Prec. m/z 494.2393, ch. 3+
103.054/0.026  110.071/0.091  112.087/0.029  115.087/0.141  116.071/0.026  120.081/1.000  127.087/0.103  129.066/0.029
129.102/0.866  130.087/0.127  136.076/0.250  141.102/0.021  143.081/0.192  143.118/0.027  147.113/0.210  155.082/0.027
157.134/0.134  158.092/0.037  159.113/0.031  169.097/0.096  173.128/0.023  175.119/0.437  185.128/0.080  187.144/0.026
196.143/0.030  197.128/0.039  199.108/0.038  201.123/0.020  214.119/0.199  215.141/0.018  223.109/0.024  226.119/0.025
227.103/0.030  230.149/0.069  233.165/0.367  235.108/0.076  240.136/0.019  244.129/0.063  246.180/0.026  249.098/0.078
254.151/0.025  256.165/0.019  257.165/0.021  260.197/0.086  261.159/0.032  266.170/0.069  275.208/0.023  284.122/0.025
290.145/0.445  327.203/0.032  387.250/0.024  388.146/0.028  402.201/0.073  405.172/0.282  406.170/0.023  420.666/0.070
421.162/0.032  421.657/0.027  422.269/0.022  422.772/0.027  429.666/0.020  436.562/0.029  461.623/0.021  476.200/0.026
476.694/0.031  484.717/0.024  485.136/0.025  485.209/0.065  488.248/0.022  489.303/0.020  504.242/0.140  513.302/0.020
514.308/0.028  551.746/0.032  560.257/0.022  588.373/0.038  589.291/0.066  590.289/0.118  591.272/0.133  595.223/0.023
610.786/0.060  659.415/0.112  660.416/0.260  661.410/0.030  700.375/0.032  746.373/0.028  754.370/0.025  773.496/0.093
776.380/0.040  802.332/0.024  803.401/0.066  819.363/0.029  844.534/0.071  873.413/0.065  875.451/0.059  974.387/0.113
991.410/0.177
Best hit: FLTKGDNNSVDDR
How sure: very strong
Mods: none
Precursor error: +0.5 ppm
Share of listed intensity explained: 41%
Bond coverage: 10 of 12
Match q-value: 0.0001
Precursor neutral mass: 1479.696 Da
Order not shown by the fragments: F1-L2, G5-D6
Assignments:
- y1, 175.119
- y2, 290.145
- y3, 405.172
- y4, 504.242
- y5, 591.272
- y7, 819.363
- y9, 991.410
- y10^2, 560.257
- y11^2, 610.786
- b2, 261.159
- b7, 776.380
- y1-NH3, 158.092
- y3-NH3, 388.146
- y7-NH3, 802.332
- y9-NH3, 974.387
- y10-NH3^2, 551.746
- b8-NH3, 873.413
- a2, 233.165
- internal TKGD, 402.201
- imm R-NH3, 112.087
- imm F, 120.081

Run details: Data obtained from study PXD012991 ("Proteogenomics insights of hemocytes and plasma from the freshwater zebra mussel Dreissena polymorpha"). This sample is of Dreissena polymorpha origin. Cleaved with trypsin. The instrument in this experiment was Q Exactive.